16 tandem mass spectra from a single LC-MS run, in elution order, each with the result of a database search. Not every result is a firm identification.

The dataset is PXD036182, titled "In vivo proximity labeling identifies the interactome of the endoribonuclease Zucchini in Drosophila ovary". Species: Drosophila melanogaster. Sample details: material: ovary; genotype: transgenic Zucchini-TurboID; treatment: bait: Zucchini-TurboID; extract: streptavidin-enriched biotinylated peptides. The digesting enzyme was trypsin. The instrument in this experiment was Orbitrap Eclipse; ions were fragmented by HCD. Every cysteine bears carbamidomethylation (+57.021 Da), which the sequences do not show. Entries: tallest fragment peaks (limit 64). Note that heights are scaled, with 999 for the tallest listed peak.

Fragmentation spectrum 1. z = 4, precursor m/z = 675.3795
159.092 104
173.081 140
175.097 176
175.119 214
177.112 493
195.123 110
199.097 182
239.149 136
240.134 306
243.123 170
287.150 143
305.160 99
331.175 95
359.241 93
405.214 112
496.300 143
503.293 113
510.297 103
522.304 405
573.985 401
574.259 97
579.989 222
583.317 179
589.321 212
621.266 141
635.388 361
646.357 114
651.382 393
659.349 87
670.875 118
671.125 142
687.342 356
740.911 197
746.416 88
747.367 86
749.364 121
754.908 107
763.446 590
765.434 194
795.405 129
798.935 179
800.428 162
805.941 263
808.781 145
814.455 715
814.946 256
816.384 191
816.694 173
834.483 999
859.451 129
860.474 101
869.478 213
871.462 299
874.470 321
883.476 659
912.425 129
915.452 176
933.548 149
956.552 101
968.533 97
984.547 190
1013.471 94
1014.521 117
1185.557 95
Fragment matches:
- 834.48: y7
- 814.46: y23^3+
- 883.48: b17^2+
- 763.45: y6
- 522.30: y4
- 651.38: y18^3+
- 635.39: y5
- 874.47: b17-H2O^2+
- 240.13: b2-H2O
- 805.94: b16-H2O^2+
- 814.95: b16^2+
- 175.12: y1
- 589.32: b17^3+
- 765.43: y22^3+
- 933.55: y8
- 671.13: prec-NH3^4+
- 670.88: prec-H2O^4+
- 405.21: b3
- 968.53: b19^2+
- 359.24: y3
- 746.42: y6-NH3
- 747.37: b7
Hits: {"EKFAGVDIRVRVSGGGHVAQIYAIR": 0.90}

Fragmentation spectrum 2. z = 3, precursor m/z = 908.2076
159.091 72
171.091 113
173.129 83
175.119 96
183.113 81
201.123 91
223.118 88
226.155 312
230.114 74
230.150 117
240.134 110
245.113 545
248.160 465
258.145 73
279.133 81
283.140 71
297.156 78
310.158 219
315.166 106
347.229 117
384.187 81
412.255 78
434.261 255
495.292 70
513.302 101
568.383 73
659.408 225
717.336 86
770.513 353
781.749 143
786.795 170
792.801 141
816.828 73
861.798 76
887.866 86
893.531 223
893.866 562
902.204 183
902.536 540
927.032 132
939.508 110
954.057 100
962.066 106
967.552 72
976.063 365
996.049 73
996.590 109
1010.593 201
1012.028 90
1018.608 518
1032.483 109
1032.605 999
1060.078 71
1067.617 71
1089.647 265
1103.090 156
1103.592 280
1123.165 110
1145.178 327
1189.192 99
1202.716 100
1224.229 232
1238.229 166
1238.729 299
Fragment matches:
- 1032.61: b18^2+
- 902.54: prec-NH3^3+
- 248.16: y2
- 976.06: b17^2+
- 1145.18: b20^2+
- 1238.73: b22^2+ 13C
- 434.26: y4
- 659.41: y6
- 902.20: prec-H2O^3+
- 1238.23: b22^2+
- 230.15: y2-H2O
- 347.23: y3
- 513.30: PKSVT internal
- 384.19: b4
- 412.26: GQIL internal
- 967.55: b17-NH3^2+
- 283.14: PGQ internal
Hits: {"TPGQILIRYQVQRANIVIPKSVTK": 0.90}

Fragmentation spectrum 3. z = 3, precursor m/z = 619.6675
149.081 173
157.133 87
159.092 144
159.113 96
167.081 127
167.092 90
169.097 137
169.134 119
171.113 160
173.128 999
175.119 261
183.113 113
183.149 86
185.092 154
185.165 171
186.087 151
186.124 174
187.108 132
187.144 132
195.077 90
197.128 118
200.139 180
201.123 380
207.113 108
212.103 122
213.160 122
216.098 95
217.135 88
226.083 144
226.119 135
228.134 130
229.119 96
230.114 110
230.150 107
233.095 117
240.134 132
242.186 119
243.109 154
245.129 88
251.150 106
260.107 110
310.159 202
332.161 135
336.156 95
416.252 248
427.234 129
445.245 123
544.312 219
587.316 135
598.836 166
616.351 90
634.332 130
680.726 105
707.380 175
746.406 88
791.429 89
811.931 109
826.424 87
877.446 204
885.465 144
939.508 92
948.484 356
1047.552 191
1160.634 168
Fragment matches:
- 948.48: y8
- 877.45: y7
- 1047.55: y9
- 1160.63: y10
- 243.11: b2
- 226.08: b2-NH3
- 242.19: y2-H2O
- 746.41: y6
Hits: {"NQGQGLVIVAMQDDKIK": 0.90}

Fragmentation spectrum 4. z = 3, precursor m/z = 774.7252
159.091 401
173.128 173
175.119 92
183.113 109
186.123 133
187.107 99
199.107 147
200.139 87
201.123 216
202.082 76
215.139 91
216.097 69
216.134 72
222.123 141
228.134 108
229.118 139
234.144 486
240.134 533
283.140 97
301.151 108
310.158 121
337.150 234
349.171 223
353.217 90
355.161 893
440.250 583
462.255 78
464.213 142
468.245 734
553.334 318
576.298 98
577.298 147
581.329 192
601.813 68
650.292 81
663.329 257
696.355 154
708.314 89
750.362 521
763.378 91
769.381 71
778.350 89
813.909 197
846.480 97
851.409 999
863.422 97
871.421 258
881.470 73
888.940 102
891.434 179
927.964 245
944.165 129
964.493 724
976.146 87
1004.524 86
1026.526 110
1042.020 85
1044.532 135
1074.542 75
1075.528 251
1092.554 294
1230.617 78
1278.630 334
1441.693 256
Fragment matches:
- 851.41: y8
- 355.16: b3
- 468.25: b4
- 964.49: y9
- 440.25: a4
- 240.13: b2
- 750.36: y7
- 234.14: y2
- 159.09: imm(W)
- 1278.63: y11
- 553.33: a5
- 1092.55: y10
- 871.42: y15^2+
- 663.33: y6
- 1441.69: y12
- 1075.53: y10-NH3
- 927.96: y16^2+
- 337.15: b3-H2O
- 349.17: y3
- 201.12: DI-CO internal
- 813.91: y14^2+
- 581.33: b5
- 696.36: b6
- 464.21: DGKY internal
- 222.12: b2-H2O
- 229.12: DI internal
- 1044.53: b9
- 186.12: GK internal
- 1026.53: b9-H2O
- 301.15: DGK internal
- 228.13: NL internal
- 576.30: y5
- 215.14: LT internal
- 200.14: NL-CO internal
- 1042.02: y18^2+
- 1230.62: b10
- 462.26: y4
- 202.08: SN internal
- 1074.54: y10-H2O
- 881.47: b8
- 216.13: y2-H2O
Hits: {"[Gln->pyro-Glu]-QKDIIDGKYWQLTSSNLDSK": 0.99}

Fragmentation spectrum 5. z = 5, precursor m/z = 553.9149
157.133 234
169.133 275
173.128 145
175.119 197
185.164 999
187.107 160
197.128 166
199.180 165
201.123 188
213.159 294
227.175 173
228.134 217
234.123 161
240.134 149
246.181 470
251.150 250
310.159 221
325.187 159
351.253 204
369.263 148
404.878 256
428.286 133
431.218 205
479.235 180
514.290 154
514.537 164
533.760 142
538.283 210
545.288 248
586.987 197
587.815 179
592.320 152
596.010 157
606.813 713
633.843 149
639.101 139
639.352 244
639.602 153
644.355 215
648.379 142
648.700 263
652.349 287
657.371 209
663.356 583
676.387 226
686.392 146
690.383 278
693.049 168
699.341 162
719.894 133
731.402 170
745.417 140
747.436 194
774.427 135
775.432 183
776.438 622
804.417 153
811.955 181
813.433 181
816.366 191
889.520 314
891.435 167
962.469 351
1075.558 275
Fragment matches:
- 185.16: a2
- 246.18: y2
- 962.47: y8
- 213.16: b2
- 644.36: y11^2+
- 657.37: b6-NH3
- 587.82: y10^2+
- 731.40: y6
- 891.44: y7
- 325.19: PVQ internal
- 774.43: y13^2+
Hits: {"VLPVQHSISEKFLLLVACNKQDVK": 0.90}

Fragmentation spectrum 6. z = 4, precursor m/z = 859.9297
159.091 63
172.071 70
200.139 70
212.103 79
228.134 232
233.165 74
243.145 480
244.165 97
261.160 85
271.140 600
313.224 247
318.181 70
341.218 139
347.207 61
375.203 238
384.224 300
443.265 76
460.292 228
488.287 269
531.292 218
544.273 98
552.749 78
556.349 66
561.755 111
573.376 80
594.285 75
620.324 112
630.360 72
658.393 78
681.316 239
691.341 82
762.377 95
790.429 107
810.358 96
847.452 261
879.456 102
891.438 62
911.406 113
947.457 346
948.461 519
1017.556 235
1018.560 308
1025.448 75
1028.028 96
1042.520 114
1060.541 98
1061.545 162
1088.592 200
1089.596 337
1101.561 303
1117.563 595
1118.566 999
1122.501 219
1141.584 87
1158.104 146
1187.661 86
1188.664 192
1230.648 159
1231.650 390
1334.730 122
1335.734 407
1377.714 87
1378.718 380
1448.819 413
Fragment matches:
- 1101.56: b20^2+
- 681.32: y7
- 1122.50: y11
- 1158.10: b21^2+
- 1042.52: b9
- 911.41: y9
- 561.76: y11^2+
- 879.46: b8
- 1028.03: b19^2+
- 810.36: y8
- 1141.58: b10
- 552.75: y11-H2O^2+
- 594.29: y6
- 1025.45: y10
- 318.18: VAF internal
Hits: {"DLLTHALDYVQSGESVRVAFIPNTESSSASSR": 0.90}
Likely co-fragmented peptide: IGGIFIGIGQAFGDQPK, charge 2, m/z 859.47; its peaks: b3 228.13, y2 244.17, b4 341.22, b5 488.29, y5 544.27, b7 658.39, y6 691.34, y7 762.38, y9 947.46, y10 1060.54, y11 1117.56, y12 1230.65, y13 1377.71

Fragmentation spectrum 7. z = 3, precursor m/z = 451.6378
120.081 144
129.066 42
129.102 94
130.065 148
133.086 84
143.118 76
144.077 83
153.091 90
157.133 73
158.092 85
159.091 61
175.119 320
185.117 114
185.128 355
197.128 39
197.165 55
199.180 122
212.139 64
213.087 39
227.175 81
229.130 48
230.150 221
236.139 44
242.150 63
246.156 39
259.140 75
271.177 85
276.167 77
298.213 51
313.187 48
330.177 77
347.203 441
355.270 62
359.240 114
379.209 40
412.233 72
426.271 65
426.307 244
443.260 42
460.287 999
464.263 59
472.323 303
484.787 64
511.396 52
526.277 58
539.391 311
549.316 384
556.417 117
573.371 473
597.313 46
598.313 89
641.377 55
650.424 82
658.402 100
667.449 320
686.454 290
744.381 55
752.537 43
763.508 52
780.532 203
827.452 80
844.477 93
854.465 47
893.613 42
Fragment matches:
- 460.29: y4
- 573.37: y5
- 347.20: y3
- 185.13: IA internal
- 667.45: b6
- 175.12: y1
- 539.39: b5
- 686.45: y6
- 426.31: b4
- 780.53: b7
- 199.18: LI-CO internal
- 158.09: y1-NH3
- 650.42: b6-NH3
- 227.18: LI internal
- 330.18: y3-NH3
- 276.17: y2
- 259.14: y2-NH3
- 157.13: IA-CO internal
- 426.27: IALQ internal
- 242.15: LQ internal
- 355.27: b3
- 763.51: b7-NH3
- 511.40: a5
- 298.21: LIA internal
- 313.19: ALQ internal
- 752.54: a7
- 443.26: y4-NH3
- 893.61: b8
Hits: {"KLIALQLLLATR": 0.99}
Likely co-fragmented peptide: VTPDVVFAFGFR, charge 3, m/z 452.24; its peaks: y3 379.21, y4 526.28, y5 597.31, y6 744.38

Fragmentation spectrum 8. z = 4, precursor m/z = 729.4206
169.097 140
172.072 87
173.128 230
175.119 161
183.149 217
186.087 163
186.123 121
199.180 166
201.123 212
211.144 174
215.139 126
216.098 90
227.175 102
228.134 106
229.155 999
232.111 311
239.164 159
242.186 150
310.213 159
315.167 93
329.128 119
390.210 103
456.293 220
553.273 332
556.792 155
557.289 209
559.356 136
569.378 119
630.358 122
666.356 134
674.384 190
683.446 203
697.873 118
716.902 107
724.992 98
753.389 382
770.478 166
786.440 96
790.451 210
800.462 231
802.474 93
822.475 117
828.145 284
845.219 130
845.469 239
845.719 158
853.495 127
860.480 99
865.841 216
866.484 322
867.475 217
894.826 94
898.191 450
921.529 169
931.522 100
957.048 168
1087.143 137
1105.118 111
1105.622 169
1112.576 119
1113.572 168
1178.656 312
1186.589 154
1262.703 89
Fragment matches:
- 456.29: y4
- 175.12: y1
- 569.38: y5
Hits: {"ASLTELQSADVGKSSLALAYVKLIPLAR": 0.60}

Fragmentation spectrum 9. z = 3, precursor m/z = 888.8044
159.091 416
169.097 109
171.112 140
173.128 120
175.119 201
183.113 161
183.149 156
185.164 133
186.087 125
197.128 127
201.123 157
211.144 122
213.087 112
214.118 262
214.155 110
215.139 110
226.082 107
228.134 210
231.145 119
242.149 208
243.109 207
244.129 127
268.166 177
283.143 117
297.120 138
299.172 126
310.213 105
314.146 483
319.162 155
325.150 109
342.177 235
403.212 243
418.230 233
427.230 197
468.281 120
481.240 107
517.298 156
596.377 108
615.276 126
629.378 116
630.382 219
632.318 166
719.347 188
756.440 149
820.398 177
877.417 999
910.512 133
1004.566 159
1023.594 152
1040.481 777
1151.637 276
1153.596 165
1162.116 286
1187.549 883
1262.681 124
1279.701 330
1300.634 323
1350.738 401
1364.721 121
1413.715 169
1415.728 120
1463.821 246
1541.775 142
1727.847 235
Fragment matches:
- 877.42: y8
- 1187.55: y10
- 1040.48: y9
- 159.09: imm(W)
- 1300.63: y11
- 1162.12: y20^2+
- 214.12: b2
- 403.21: y3
- 342.18: b3
- 1727.85: y14
- 242.15: QL internal
- 243.11: NQ internal
- 175.12: y1
- 719.35: y6
- 820.40: y7
- 268.17: PGI internal
- 1413.72: y12
- 632.32: y5
- 1153.60: y20-NH3^2+
- 183.11: LS-H2O internal
- 201.12: LS internal
- 1541.78: y13
- 171.11: GI internal
- 468.28: PGILS internal
- 173.13: LS-CO internal
- 214.16: QL-CO internal
- 325.15: b3-NH3
- 596.38: PGILSK internal
- 481.24: IFYG internal
Hits: {"VNQPGILSKWQLIFYGTSTQPMR": 0.99}
Likely co-fragmented peptide: NAQLAQFNFILVVGDK, charge 2, m/z 888.99; its peaks: b2 186.09, b3 314.15, y3 319.16, y4 418.23, b4 427.23, y5 517.30, y6 630.38, y10 1151.64, y11 1279.70, y12 1350.74, y13 1463.82

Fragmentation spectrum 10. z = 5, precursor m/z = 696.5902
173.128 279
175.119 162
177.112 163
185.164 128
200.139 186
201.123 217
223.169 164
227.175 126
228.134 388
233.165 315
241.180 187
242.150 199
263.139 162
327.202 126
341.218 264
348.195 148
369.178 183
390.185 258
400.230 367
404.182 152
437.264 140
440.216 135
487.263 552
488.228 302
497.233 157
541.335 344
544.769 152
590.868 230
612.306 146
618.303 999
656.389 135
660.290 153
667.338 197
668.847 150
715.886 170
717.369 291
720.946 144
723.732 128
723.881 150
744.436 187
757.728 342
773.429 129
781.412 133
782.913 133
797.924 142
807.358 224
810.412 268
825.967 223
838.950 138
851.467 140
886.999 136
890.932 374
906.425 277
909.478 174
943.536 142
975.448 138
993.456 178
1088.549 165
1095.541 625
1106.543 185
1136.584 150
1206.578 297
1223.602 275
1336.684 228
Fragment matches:
- 618.30: y5
- 487.26: y4
- 400.23: y3
- 233.17: a2
- 717.37: y6
- 715.89: y13^2+
- 1088.55: y10
- 175.12: y1
- 544.77: y10^2+
- 720.95: b13^2+
- 943.54: b17^2+
- 887.00: b16^2+
Hits: {"FLPVKKSSDLLLVMSNLYTLKNGSLVMSPQR": 0.90}
Likely co-fragmented peptide: QSRQCFVSILNIIQGEVDPSQVHK, charge 4, m/z 696.36; its peaks: b5 660.29, b6 807.36, y7 810.41, b7 906.43, y8 909.48, b8 993.46, y10 1095.54, b9 1106.54, y11 1223.60, y12 1336.68

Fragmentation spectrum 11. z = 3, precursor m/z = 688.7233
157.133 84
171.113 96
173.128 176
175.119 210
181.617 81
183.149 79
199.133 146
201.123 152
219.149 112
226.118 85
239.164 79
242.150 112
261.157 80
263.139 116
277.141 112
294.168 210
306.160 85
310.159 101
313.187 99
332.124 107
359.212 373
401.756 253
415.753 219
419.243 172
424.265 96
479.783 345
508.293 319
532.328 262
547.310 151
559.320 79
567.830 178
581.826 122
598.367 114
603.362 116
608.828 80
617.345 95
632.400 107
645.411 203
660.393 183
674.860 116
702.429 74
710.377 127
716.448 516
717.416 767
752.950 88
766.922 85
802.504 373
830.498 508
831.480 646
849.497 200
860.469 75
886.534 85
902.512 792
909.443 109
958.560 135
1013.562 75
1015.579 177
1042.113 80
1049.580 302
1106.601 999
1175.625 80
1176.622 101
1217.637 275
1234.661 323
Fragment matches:
- 1106.60: y10
- 902.51: y8
- 717.42: b7
- 831.48: y7
- 716.45: y6
- 830.50: b8
- 359.21: b7^2+
- 802.50: a8
- 479.78: b9^2+
- 1234.66: y11
- 508.29: b10^2+
- 1049.58: y9
- 1217.64: y11-NH3
- 532.33: y4
- 415.75: b8^2+
- 175.12: y1
- 294.17: b2
- 645.41: y5
- 660.39: b6
- 1015.58: b10
- 419.24: y3
- 547.31: b5
- 958.56: b9
- 710.38: b14^2+
- 581.83: b11^2+
- 674.86: b13^2+
- 242.15: IQ internal
- 277.14: b2-NH3
- 632.40: a6
- 171.11: GI internal
- 617.35: b12^2+
- 306.16: y2
- 766.92: b15^2+
- 608.83: b12-NH3^2+
Hits: {"HRPVGIGIQGFADALILMR": 0.99}

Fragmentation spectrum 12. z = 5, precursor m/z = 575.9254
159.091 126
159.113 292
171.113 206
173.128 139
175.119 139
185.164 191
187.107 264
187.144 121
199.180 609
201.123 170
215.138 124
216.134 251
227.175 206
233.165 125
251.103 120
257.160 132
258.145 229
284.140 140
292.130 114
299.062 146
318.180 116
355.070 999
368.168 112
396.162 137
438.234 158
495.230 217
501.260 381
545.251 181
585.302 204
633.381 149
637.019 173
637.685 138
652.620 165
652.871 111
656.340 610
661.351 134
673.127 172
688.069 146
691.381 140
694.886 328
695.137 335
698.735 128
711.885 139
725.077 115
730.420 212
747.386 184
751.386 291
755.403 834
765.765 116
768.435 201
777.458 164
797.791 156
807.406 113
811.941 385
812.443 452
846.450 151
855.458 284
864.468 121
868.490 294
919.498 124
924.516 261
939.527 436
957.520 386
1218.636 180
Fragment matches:
- 755.40: y6
- 656.34: y5
- 939.53: y8
- 868.49: y7
- 159.11: a2
- 187.11: b2
- 216.13: a3
- 258.15: y2-NH3
- 495.23: b6
- 585.30: y4
- 438.23: y3
- 257.16: y2-H2O
- 318.18: VAF internal
Hits: {"VSGGGHVAQIYAIRQAISKALVAFYQK": 0.90}

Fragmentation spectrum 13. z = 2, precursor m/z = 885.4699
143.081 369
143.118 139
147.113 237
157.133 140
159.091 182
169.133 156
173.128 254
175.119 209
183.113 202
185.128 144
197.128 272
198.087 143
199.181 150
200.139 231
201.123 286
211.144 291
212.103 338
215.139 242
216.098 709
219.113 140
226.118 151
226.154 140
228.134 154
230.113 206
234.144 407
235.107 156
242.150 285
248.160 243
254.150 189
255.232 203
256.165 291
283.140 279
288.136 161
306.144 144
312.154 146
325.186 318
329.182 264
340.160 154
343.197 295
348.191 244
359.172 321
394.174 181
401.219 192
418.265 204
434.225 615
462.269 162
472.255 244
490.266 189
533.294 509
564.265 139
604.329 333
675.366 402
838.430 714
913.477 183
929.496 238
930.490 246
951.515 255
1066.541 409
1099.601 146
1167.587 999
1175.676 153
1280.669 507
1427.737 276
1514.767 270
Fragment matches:
- 1167.59: y11
- 838.43: y8
- 434.23: y4
- 533.29: y5
- 1280.67: y12
- 1066.54: y10
- 675.37: y7
- 143.08: b2
- 604.33: y6
- 325.19: b4-H2O
- 343.20: b4
- 256.17: b3
- 201.12: LS internal
- 242.15: AAV internal
- 1427.74: y13
- 197.13: LT-H2O internal
- 1514.77: y14
- 951.52: y9
- 173.13: LS-CO internal
- 472.26: b5-H2O
- 348.19: LSF internal
- 248.16: y2
- 215.14: LT internal
- 147.11: y1
- 183.11: LS-H2O internal
- 490.27: b5
- 462.27: a5
- 235.11: SF internal
- 228.13: AVG internal
- 306.14: YAA internal
- 185.13: AL internal
- 157.13: AL-CO internal
Hits: {"AALSFLTDIYAAVGETK": 0.99}

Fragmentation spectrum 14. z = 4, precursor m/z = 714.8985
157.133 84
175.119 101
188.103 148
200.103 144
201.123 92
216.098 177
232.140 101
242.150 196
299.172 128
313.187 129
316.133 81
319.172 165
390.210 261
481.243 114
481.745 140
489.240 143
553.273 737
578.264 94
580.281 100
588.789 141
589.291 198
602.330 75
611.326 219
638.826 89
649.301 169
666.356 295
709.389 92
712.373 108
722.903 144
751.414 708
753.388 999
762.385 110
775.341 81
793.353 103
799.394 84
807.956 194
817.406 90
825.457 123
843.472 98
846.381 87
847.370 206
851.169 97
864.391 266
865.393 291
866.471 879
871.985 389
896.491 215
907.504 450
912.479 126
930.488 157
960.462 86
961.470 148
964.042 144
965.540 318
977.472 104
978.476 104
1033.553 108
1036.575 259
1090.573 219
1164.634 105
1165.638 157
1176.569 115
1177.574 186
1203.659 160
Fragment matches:
- 751.41: y15^2+
- 907.50: y19^2+
- 871.99: y18^2+
- 611.33: y5
- 1090.57: y10
- 896.49: y8
- 242.15: IAG internal
- 807.96: y16^2+
- 216.10: GTG internal
- 1203.66: y11
- 930.49: b11
- 722.90: y14^2+
- 200.10: AGA internal
- 964.04: y20^2+
- 313.19: IAGA internal
- 299.17: GALG internal
- 912.48: b11-H2O
- 825.46: y7
- 1033.55: y9
- 712.37: y6
- 175.12: y1
- 843.47: y17^2+
- 817.41: b10
- 799.39: b10-H2O
- 602.33: y11^2+
Hits: {"SSSGLGLGTGLIAGALGGAILGHALTPTHTR": 0.99}

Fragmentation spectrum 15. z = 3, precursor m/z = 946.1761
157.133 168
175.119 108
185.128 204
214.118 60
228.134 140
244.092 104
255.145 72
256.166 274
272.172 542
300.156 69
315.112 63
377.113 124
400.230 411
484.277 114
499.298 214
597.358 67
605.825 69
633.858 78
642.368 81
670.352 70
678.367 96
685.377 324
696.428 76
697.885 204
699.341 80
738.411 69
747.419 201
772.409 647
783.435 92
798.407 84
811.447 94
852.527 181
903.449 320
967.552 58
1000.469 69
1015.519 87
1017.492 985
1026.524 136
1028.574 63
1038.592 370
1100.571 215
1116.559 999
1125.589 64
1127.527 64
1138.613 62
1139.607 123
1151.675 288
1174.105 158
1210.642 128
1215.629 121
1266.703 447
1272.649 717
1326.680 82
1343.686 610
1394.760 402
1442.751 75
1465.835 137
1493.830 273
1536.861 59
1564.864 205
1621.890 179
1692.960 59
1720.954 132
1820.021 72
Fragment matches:
- 1116.56: y9
- 1017.49: y8
- 1272.65: y11
- 772.41: y6
- 1343.69: y12
- 272.17: y2
- 1266.70: b12
- 400.23: y3
- 1394.76: b13
- 1038.59: b10
- 685.38: y5
- 903.45: y7
- 1151.68: b11
- 256.17: b3
- 1493.83: b14
- 499.30: y4
- 1564.86: b15
- 185.13: b2
- 697.89: b13^2+
- 747.42: b14^2+
- 852.53: b8
- 1621.89: b16
- 157.13: a2
- 228.13: QV internal
- 1465.84: a14
- 1720.95: b17
- 1210.64: b23-NH3^2+
- 1215.63: y10
- 484.28: b5
- 175.12: y1
- 244.09: DQ internal
- 811.45: b16^2+
- 633.86: b12^2+
- 696.43: b7
- 1442.75: y13
- 1820.02: b18
- 255.15: y2-NH3
- 1000.47: y8-NH3
- 300.16: ALD internal
- 738.41: b14-H2O^2+
- 597.36: b6
- 214.12: VN internal
- 1692.96: a17
Hits: {"ALALDLVRGEIDQVAGVVNMSWVQPR": 0.99}

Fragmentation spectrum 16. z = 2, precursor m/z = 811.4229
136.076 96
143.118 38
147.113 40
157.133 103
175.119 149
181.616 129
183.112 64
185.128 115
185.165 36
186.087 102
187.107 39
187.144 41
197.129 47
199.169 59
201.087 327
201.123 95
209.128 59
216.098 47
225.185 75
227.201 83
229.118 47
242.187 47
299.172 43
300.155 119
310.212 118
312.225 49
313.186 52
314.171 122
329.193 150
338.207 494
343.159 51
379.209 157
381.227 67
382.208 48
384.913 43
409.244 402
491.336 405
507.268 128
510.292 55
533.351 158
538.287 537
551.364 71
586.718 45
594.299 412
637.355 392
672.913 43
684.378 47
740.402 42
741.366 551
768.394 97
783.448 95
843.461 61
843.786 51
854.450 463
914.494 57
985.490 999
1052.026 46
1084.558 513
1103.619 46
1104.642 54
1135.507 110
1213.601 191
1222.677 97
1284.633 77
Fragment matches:
- 985.49: y8
- 741.37: y6
- 538.29: b5
- 1084.56: y9
- 338.21: b3
- 854.45: y7
- 594.30: y5
- 409.24: b4
- 637.36: b6
- 201.09: AE internal
- 1213.60: y10
- 379.21: y3
- 175.12: y1
- 507.27: y4
- 314.17: IAE internal
- 300.16: AEV internal
- 310.21: a3
- 185.13: IA internal
- 157.13: IA-CO internal
- 186.09: QG internal
- 768.39: b7
- 201.12: EV-CO internal
- 1284.63: y11
- 510.29: a5
- 216.10: SQ internal
- 229.12: EV internal
- 197.13: a2
- 740.40: a7
Hits: {"[Gln->pyro-Glu]-QLIAEVMLFSQGFR": 0.99}